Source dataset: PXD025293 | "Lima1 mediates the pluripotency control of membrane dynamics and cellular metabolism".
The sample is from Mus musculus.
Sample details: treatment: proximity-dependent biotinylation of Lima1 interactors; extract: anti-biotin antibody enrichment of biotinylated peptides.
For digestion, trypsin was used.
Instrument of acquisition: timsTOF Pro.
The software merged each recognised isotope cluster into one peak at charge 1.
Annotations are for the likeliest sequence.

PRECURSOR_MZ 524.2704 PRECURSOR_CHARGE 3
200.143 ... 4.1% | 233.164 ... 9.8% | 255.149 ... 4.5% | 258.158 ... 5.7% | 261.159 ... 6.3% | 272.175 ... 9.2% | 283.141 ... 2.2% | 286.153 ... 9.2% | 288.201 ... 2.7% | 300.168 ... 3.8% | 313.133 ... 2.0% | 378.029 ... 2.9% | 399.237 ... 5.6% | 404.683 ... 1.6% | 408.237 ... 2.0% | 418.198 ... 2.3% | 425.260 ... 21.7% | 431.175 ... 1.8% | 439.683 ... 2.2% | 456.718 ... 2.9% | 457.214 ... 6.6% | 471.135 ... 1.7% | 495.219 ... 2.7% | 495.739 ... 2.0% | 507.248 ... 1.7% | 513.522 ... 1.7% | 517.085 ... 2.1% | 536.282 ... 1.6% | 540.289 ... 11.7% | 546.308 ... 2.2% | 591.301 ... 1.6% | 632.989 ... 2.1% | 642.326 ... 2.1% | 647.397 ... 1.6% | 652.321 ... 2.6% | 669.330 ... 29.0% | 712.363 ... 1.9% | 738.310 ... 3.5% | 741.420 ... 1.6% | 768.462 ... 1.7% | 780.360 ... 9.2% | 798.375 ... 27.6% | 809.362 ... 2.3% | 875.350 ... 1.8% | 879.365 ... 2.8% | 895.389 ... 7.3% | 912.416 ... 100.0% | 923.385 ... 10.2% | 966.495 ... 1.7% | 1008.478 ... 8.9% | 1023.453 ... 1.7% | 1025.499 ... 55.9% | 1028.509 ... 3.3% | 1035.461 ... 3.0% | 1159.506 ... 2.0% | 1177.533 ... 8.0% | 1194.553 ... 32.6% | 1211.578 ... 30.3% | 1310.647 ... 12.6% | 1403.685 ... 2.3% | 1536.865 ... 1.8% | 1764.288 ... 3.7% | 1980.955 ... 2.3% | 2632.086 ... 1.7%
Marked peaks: {"288.20": "y2", "425.26": "y3", "540.29": "y4", "669.33": "y5", "798.38": "y6", "912.42": "y7", "456.72": "y7++", "1025.50": "y8", "1211.58": "y9", "1310.65": "y10", "712.36": "y11++", "261.16": "b2", "546.31": "b4", "408.24": "y3-NH3", "780.36": "y6-H2O", "895.39": "y7-NH3", "1008.48": "y8-NH3", "1194.55": "y9-NH3", "233.16": "a2", "258.16": "internal VW-CO", "272.18": "internal WI-CO", "286.15": "internal VW", "300.17": "internal WI", "399.24": "internal LVW", "495.22": "internal EDHL"}
Ranking:
- FLVWINEEDHLR: high
Elemental formula: C73H107N19O20; Matched intensity: 79%; Backbone bonds with an ion: 10 of 11; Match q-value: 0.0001; Protein match: Creatine kinase B-type (Ckb, Q04447); Protein positions: 225-236; Taxon: Mus musculus; Neutral mass: 1569.789 Da; Stretches of unproven order: L11-R12